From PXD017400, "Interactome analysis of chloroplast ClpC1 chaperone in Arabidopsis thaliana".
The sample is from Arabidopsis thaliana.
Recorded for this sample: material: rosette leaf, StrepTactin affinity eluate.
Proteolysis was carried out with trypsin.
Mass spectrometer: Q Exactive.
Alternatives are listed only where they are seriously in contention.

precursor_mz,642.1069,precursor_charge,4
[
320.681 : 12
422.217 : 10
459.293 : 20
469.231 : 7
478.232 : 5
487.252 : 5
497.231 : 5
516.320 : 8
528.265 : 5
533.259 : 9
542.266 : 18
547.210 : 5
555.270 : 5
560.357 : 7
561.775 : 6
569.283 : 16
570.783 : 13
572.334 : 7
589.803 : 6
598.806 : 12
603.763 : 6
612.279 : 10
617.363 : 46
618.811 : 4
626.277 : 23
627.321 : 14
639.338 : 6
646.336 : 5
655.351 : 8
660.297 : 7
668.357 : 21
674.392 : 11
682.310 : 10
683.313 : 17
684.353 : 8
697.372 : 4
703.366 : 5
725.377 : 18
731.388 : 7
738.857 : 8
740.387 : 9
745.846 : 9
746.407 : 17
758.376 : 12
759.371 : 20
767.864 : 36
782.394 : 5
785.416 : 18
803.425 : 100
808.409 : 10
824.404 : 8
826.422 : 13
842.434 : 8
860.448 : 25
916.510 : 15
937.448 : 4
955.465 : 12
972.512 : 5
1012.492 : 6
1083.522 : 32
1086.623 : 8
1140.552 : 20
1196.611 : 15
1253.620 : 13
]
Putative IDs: not identified
Precursor neutral mass: 2564.398 Da